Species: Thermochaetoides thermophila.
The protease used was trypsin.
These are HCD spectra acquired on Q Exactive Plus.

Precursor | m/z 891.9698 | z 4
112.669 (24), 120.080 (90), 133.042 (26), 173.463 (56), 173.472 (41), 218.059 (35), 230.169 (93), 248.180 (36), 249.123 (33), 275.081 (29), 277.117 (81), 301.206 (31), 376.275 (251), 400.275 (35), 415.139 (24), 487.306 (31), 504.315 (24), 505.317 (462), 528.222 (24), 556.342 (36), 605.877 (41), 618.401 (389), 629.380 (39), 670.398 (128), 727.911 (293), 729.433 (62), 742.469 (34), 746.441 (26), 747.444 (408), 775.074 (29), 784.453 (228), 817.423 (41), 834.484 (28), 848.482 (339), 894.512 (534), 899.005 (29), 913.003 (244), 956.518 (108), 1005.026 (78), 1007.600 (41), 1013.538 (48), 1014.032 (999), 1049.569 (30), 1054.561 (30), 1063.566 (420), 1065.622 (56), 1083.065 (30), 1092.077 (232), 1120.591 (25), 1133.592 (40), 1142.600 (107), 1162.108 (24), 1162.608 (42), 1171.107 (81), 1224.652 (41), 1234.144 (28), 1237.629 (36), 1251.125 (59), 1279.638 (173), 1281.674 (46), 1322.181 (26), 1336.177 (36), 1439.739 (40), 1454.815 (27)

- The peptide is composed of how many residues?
  The peptide has 29 residues.

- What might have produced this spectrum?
  [TMT6plex]-AVGATIVNRVEDLQESDVGTGC[Carbamidomethyl]GLFEIEK[TMT6plex] (99%)

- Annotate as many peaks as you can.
  120.080 -> imm(F), 133.042 -> imm(C(cam)), 218.059 -> GC[Carbamidomethyl] internal, 230.169 -> intact tag, 249.123 -> FE-CO internal, 275.081 -> GC[Carbamidomethyl]G internal, 277.117 -> FE internal, 301.206 -> b1, 376.275 -> y1, 400.275 -> b2, 487.306 -> y2-H2O, 505.317 -> y2, 556.342 -> b9 2+, 605.877 -> b10 2+, 618.401 -> y3, 629.380 -> b5, 670.398 -> b11 2+, 727.911 -> b12 2+, 729.433 -> y4-H2O, 742.469 -> b6, 747.444 -> y4, 784.453 -> b13 2+, 848.482 -> b14 2+, 894.512 -> y5, 913.003 -> b15 2+, 956.518 -> b16 2+, 1005.026 -> b17-H2O 2+, 1007.600 -> y6, 1014.032 -> b17 2+, 1054.561 -> b18-H2O 2+, 1063.566 -> b18 2+, 1083.065 -> b19-H2O 2+, 1092.077 -> b19 2+, 1133.592 -> b20-H2O 2+, 1142.600 -> b20 2+, 1162.108 -> b21-H2O 2+, 1162.608 -> b21-NH3 2+, 1171.107 -> b21 2+, 1224.652 -> y8, 1251.125 -> b22 2+, 1279.638 -> b23 2+, 1281.674 -> y9, 1336.177 -> b24 2+, 1439.739 -> y11, 1454.815 -> b12

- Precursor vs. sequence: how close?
  Computed m/z 891.9710, giving -1.3 ppm error.